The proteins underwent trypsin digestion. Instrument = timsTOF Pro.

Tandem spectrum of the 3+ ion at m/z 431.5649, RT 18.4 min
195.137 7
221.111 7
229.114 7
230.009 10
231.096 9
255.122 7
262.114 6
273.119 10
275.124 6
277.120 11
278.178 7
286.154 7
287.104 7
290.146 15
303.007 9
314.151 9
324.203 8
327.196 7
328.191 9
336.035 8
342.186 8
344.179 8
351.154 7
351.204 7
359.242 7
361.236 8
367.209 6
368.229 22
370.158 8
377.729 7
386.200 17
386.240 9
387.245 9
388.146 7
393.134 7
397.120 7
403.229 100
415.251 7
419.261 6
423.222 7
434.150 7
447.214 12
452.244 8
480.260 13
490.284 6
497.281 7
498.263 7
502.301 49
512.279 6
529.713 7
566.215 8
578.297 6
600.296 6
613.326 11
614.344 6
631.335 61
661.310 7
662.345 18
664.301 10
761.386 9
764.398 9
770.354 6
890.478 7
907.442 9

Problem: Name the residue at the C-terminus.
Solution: The residue is arginine (R).

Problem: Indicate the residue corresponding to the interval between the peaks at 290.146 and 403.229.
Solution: gap=113.083; residue=leucine or isoleucine (L/I); residue mass=113.084

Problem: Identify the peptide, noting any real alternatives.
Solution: KKEFEEVIDR 0.98

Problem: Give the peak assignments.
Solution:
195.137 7 ?
221.111 7 ?
229.114 7 ?
230.009 10 ?
231.096 9 ?
255.122 7 ?
262.114 6 ?
273.119 10 y_2-NH3
275.124 6 ?
277.120 11 int EF
278.178 7 ?
286.154 7 ?
287.104 7 ?
290.146 15 y_2
303.007 9 ?
314.151 9 ?
324.203 8 ?
327.196 7 ?
328.191 9 ?
336.035 8 ?
342.186 8 ?
344.179 8 ?
351.154 7 ?
351.204 7 ?
359.242 7 ?
361.236 8 ?
367.209 6 ?
368.229 22 b_3-H2O
370.158 8 ?
377.729 7 ?
386.200 17 y_3-NH3
386.240 9 b_3
387.245 9 ?
388.146 7 ?
393.134 7 ?
397.120 7 ?
403.229 100 y_3
415.251 7 ?
419.261 6 ?
423.222 7 ?
434.150 7 ?
447.214 12 ?
452.244 8 ?
480.260 13 ?
490.284 6 ?
497.281 7 ?
498.263 7 ?
502.301 49 y_4
512.279 6 ?
529.713 7 ?
566.215 8 ?
578.297 6 ?
600.296 6 ?
613.326 11 y_5-H2O
614.344 6 ?
631.335 61 y_5
661.310 7 ?
662.345 18 b_5
664.301 10 ?
761.386 9 ?
764.398 9 ?
770.354 6 ?
890.478 7 b_7
907.442 9 y_7

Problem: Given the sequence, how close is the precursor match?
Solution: Since the calculated m/z is 431.5663, the error works out to -3.4 ppm.

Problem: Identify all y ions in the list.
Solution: y2, y3, y4, y5 and y7.

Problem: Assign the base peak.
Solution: m/z 403.229 is y_3: the last 3 residues (IDR), charge 1+.